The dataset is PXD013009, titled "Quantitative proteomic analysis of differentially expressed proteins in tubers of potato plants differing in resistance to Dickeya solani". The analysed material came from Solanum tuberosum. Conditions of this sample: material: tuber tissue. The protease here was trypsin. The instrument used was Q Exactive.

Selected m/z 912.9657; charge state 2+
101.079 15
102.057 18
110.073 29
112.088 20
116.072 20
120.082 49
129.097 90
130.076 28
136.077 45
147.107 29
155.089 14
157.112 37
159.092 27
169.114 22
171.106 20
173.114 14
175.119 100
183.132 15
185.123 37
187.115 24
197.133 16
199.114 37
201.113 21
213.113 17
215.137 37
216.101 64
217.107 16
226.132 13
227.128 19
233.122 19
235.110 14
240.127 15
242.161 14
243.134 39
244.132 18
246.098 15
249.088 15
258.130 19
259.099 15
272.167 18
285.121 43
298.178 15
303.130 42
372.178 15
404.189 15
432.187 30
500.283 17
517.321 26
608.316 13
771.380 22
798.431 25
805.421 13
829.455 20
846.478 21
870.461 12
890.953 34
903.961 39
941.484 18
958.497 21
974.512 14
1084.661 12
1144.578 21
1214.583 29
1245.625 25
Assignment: TNSFLTWESLESVRR
Probability: 0.90
Close rivals: none
Modifications: none | Theoretical neutral mass: 1823.9166 Da | Error: +0.1 ppm | Matched intensity: 35% | Bond coverage: 5 of 14 | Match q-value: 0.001 | Order not shown by the fragments: T1-N2, F4-E8, S9-E11, S12-R14
Explained peaks: 175.119 -> y1 | 216.101 -> b2 | 120.082 -> immonium F | 285.121 -> b3-H2O | 303.130 -> b3 | 903.961 -> precursor-H2O 2+ | 432.187 -> b4-H2O | 159.092 -> immonium W | 517.321 -> y4 | 1245.625 -> y10-NH3 | 1144.578 -> y9-NH3 | 846.478 -> y7 | 958.497 -> y8-NH3 | 829.455 -> y7-NH3 | 112.088 -> immonium R-NH3 | 102.057 -> immonium E | 805.421 -> y13 2+